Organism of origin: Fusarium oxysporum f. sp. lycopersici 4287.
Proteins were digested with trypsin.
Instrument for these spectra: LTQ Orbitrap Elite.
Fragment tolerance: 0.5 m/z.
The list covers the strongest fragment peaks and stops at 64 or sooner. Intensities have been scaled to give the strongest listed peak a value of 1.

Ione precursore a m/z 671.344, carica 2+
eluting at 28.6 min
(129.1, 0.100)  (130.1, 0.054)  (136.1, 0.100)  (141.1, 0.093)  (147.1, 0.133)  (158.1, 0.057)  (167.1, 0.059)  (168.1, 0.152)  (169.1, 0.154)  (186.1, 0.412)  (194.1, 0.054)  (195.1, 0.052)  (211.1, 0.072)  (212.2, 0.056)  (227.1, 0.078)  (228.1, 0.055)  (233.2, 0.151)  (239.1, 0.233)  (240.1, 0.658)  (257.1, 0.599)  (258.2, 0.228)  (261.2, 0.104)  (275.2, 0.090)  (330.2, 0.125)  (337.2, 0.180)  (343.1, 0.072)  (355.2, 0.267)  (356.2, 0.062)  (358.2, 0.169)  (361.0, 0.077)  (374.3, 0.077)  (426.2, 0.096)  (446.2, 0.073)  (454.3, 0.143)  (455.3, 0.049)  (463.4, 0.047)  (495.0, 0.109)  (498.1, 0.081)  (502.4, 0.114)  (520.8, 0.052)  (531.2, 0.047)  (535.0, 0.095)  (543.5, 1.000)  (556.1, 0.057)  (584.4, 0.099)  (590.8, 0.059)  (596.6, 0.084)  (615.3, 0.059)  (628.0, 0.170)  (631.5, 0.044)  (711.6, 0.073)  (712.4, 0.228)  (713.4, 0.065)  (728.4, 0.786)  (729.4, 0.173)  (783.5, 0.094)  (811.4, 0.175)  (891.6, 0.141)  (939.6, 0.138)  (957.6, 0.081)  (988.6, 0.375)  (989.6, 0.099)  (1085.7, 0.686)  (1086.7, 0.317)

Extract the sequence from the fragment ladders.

The precursor has m/z 671.344 and charge 2+, which gives a neutral mass of 1340.673 Da.

y ions, from the C-terminus, starting at water plus a proton (19.018):
y1 147.1: +128.1 = K/Q
y2 275.2: +128.1 = K/Q
y3 374.3: +99.1 = V
y4 502.4: +128.1 = K/Q
y5 631.5: +129.1 = E
y6 728.4: +96.9 = P
y7 891.6: +163.2 = Y
y8 988.6: +97.0 = P
y9 1085.7: +97.1 = P
Interval from the last y ion to the full peptide (MH+): 256.0 = maybe K/Q + K/Q

b series read N-terminus first; origin at a proton (1.007):
b2 186.1: +185.1 = a gap that fits A + N, or G + K/Q (order open)
b3 257.1: +71.0 = A

Putting the steps together: <gap 185.1>APPYPE(K/Q)V(K/Q)(K/Q). This is not a full sequence.

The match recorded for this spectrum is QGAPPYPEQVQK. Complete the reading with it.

185.1: QG, 185.080 by calculation
Whole peptide: calculated 1340.672 Da, measured 1340.673.

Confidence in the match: very strong
Peak assignments:
y1-H2O 129.1
imm Y 136.1
y1 147.1
a2 158.1
b2-H2O 168.1
b2-NH3 169.1
b2 186.1
b3-H2O 239.1
b3-NH3 240.1
b3 257.1
y2 275.2
b4-NH3 337.2
y3 374.3
y7++ 446.2
y8++ 495.0
y4 502.4
y9++ 543.5
y5 631.5
y6 728.4
y6 isotope 729.4
y7 891.6
y8 988.6
y8 isotope 989.6
y9 1085.7
y9 isotope 1086.7